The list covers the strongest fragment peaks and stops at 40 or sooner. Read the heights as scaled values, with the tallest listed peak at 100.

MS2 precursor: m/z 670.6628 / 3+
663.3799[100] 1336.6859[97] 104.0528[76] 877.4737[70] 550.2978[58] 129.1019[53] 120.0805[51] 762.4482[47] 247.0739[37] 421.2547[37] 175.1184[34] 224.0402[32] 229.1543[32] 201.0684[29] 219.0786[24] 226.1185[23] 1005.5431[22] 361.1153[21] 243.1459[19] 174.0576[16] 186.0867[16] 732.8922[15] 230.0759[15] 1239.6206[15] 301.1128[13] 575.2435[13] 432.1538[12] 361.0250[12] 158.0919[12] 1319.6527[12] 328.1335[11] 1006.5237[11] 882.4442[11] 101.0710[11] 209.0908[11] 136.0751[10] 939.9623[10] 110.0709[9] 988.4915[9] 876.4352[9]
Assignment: MDNANKPSFQDVLEFVR
Conf.: 0.99
Other contenders: n/a
PTMs: none | Mass error: -0.5 ppm | Matched intensity: 72% | Bonds covered: 12 of 16 | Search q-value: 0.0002 | Observed mass: 2008.967 Da | Residues the ladder does not order: P7-Q10, F15-V16
Fragment ions:
101.0710 → immonium Q
104.0528 → immonium M
120.0805 → immonium F
158.0919 → y_1-17
175.1184 → y_1
186.0867 → int NA
219.0786 → a_2
230.0759 → int DN
243.1459 → int NK
247.0739 → b_2
301.1128 → int DNA
361.1153 → b_3
421.2547 → y_3
432.1538 → b_4
550.2978 → y_4
575.2435 → int PSFQD
663.3799 → y_5
732.8922 → y_12^2
762.4482 → y_6
877.4737 → y_7
939.9623 → y_16^2
1319.6527 → y_11-17
1336.6859 → y_11

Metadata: Proteins were proteolysed with trypsin. Acquisition instrument: Q Exactive HF.